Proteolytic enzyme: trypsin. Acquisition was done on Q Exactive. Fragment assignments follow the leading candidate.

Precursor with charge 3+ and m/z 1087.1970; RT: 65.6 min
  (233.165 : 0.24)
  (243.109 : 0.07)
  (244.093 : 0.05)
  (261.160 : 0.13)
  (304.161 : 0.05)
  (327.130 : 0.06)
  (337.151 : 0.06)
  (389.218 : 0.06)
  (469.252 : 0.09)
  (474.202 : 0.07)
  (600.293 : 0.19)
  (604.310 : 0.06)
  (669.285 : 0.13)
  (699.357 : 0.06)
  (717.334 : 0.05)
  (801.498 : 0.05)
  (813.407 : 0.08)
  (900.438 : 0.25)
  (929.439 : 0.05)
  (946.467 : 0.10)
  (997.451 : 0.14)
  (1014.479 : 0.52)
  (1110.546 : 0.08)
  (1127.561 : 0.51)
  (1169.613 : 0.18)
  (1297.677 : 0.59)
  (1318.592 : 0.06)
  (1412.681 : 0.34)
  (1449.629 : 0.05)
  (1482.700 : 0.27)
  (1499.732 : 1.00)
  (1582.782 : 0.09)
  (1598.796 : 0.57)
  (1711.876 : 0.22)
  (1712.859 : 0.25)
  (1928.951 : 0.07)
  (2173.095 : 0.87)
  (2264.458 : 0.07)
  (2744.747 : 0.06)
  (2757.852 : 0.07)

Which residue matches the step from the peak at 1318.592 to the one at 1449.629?
The gap is 131.037, which matches methionine (M), residue mass 131.040.

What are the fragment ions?
a2 = 233.165 | int QN = 243.109 | int EN = 244.093 | b2 = 261.160 | b3 = 389.218 | y4 = 469.252 | y5 = 600.293 | b5 = 604.310 | y6 = 699.357 | y7 = 813.407 | y8 = 900.438 | b8-NH3 = 929.439 | b8 = 946.467 | y9-NH3 = 997.451 | y9 = 1014.479 | y10-NH3 = 1110.546 | y10 = 1127.561 | y12 = 1297.677 | b12 = 1318.592 | y13 = 1412.681 | b13 = 1449.629 | y14-NH3 = 1482.700 | y14 = 1499.732 | y15 = 1598.796 | y16 = 1711.876

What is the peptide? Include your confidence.
FIQNTENVEAGDMVIVSDGIINSNVMANHK
Probability: 99%
Lower-ranked matches: none in contention